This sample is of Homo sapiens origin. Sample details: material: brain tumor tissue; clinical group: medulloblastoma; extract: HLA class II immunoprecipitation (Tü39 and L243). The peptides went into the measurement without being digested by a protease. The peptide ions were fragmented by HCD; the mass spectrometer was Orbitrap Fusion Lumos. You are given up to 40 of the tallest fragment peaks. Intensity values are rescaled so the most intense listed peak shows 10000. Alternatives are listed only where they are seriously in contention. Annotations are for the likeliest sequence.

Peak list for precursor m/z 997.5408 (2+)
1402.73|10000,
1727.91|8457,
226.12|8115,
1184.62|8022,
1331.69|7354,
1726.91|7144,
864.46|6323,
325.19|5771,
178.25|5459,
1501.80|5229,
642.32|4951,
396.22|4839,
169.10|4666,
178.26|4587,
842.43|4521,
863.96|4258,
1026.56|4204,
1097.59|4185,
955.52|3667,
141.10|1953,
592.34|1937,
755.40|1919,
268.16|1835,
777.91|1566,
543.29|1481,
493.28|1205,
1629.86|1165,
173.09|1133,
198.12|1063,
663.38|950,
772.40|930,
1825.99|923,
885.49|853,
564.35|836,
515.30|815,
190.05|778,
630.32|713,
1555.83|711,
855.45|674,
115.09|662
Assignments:
- y_2, 173.09
- y_6, 642.32
- y_7, 755.40
- y_8, 842.43
- y_9, 955.52
- y_10, 1026.56
- y_11, 1097.59
- y_12, 1184.62
- y_13, 1331.69
- y_14, 1402.73
- y_15, 1501.80
- y_16, 1629.86
- y_17, 1726.91
- y_17^2, 863.96
- y_18, 1825.99
- b_2, 169.10
- b_3, 268.16
- b_5, 493.28
- b_6, 592.34
- b_7, 663.38
- y_17-NH3^2, 855.45
- a_2, 141.10
- a_6, 564.35
- PQ-CO internal, 198.12
- PQ internal, 226.12
- VPQ internal, 325.19
- PQVA internal, 396.22
- PQVAF internal, 543.29
- PQVAFS internal, 630.32
- y_17^2 13C, 864.46
- y_17 13C, 1727.91
Ranking:
1. APVPQVAFSAALSLPRSEPG: 0.99
Mods: none
Chemical formula: C90H144N24O27
Precursor mass error: +1.9 ppm
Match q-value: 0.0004
Source protein: EMILIN-1 (EMILIN1, Q9Y6C2)
Protein positions: 866-885
Protein's organism: Homo sapiens
Measured neutral mass: 1993.067 Da
Order taken from the database: A1-P2, P15-E18, P19-G20